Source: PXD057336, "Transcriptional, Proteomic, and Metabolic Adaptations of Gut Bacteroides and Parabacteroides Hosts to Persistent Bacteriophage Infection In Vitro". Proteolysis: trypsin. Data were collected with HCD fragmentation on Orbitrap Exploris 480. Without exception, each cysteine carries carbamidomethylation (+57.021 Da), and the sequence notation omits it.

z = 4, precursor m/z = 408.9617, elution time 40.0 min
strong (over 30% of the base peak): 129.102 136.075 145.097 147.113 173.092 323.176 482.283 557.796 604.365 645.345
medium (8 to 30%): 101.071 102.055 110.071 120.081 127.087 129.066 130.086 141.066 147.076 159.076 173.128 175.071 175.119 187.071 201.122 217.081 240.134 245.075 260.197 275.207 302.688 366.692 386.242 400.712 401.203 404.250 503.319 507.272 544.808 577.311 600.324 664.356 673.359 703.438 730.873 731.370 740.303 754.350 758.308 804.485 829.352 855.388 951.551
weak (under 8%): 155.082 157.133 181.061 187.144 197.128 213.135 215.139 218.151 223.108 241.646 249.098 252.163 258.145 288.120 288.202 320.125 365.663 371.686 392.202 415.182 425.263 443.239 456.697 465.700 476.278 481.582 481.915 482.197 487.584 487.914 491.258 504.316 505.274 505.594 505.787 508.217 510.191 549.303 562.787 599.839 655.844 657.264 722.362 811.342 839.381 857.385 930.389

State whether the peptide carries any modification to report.
No, none to report.

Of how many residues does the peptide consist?
Peptide length = 14 residues.

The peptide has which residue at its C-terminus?
It is lysine (K).

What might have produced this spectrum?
{"TADEQHFTVTVEKK": "firm, 99%"}

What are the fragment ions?
101.07 immonium Q, 102.06 immonium E, 110.07 immonium H, 120.08 immonium F, 129.10 y1-H2O, 130.09 y1-NH3, 145.10 a2, 147.11 y1, 155.08 b2-H2O, 173.09 b2, 252.16 y4++, 275.21 y2, 288.12 b3, 302.69 y5++, 386.24 y3-H2O, 404.25 y3, 415.18 b7++, 456.70 b8-H2O++, 465.70 b8++, 476.28 y8++, 487.58 y12+++, 487.91 y12+++ isotope, 503.32 y4, 510.19 internal-DEQH, 544.81 y9++, 599.84 y10-H2O++, 600.32 y10-NH3++, 604.37 y5, 664.36 y11-H2O++, 673.36 y11++, 703.44 y6, 722.36 y12-NH3++, 730.87 y12++, 731.37 y12++ isotope, 804.49 y7, 811.34 b7-H2O, 829.35 b7, 930.39 b8, 951.55 y8

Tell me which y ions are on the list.
y1, y2, y3, y4, y5, y6, y7, y8, y9, y11 and y12.

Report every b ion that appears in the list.
b2, b3, b7 and b8.

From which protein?
Ribosome maturation factor RimP (rimP, A0A3E4IQB2, Bacteroides intestinalis), residues 109 to 122.